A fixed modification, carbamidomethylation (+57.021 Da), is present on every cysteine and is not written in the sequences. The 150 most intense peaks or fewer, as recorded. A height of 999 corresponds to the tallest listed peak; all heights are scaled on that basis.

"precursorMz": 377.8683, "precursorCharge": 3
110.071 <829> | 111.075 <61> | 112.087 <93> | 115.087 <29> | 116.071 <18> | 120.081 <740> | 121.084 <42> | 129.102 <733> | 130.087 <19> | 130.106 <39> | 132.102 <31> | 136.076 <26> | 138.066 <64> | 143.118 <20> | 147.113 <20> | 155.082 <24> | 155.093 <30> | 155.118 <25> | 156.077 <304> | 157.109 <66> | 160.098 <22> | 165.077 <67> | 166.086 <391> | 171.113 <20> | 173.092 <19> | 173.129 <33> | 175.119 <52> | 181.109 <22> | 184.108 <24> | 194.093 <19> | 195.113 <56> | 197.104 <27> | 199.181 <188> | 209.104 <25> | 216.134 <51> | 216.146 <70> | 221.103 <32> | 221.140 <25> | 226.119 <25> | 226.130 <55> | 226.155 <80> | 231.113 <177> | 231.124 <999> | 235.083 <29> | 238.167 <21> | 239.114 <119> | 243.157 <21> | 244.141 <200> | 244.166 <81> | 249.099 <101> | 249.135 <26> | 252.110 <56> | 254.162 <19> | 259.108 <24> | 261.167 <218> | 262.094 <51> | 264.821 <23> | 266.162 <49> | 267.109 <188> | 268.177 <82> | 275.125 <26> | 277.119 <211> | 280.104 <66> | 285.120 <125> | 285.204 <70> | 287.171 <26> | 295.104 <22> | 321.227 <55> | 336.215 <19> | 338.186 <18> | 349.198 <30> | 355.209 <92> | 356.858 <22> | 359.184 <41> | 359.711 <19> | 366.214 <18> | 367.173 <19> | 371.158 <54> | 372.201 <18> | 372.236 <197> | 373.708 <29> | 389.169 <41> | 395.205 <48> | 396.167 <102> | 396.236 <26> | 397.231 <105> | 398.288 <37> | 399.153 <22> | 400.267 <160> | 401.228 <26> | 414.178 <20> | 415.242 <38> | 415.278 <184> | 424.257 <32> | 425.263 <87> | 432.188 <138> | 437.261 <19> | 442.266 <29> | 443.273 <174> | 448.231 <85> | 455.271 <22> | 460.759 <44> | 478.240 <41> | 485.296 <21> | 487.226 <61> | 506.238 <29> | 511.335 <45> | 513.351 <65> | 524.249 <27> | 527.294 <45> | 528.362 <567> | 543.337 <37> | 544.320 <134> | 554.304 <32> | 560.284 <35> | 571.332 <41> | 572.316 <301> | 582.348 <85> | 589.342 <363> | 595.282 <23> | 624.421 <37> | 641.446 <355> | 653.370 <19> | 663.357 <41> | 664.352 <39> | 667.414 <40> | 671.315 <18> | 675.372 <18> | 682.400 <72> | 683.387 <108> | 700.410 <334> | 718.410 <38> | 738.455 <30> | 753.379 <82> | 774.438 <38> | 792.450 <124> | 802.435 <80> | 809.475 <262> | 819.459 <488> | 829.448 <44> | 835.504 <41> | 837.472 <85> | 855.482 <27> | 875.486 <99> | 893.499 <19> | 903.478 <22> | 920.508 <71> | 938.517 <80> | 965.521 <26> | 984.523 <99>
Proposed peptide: RSKAEKHEF, probability 99%
Chemical formula: C49H78N16O15
Calculated monoisotopic mass: 1130.5833 Da
Precursor mass error: -0.2 ppm
Matched intensity: 39%
Precursor neutral mass: 1130.583 Da
Residues the ladder does not order: R1-S2
Matched peaks: 166.09 is y1 | 432.19 is y3 | 560.28 is y4 | 244.14 is b2 | 372.24 is b3 | 443.27 is b4 | 572.32 is b5 | 700.41 is b6 | 837.47 is b7 | 277.12 is y2-H2O | 414.18 is y3-H2O | 671.32 is y5-H2O | 226.13 is b2-H2O | 355.21 is b3-NH3 | 425.26 is b4-H2O | 554.30 is b5-H2O | 682.40 is b6-H2O | 683.39 is b6-NH3 | 819.46 is b7-H2O | 216.15 is a2 | 415.28 is a4 | 544.32 is a5 | 809.48 is a7 | 287.17 is internal-SKA | 395.21 is internal-EKH | 524.25 is internal-EKHE | 110.07 is immonium H | 112.09 is immonium R-NH3 | 120.08 is immonium F | 111.08 is immonium H isotope | 121.08 is immonium F isotope

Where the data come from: The sample was obtained from Caenorhabditis elegans. Recorded for this sample: strain: syp-4::ha(ie29); gfp::cosa-1(meIs8); genotype: HA-tagged SYP-4, GFP-tagged COSA-1; material: meiotic nuclei from germline; time: young adult (48 hours after L1); medium: peptone-enriched nematode growth medium with E. coli OP50; treatment: bait: anti-HA antibody (SYP-4::HA); extract: anti-HA immunoprecipitation, in-gel digestion. Proteins were cut into peptides with chymotrypsin.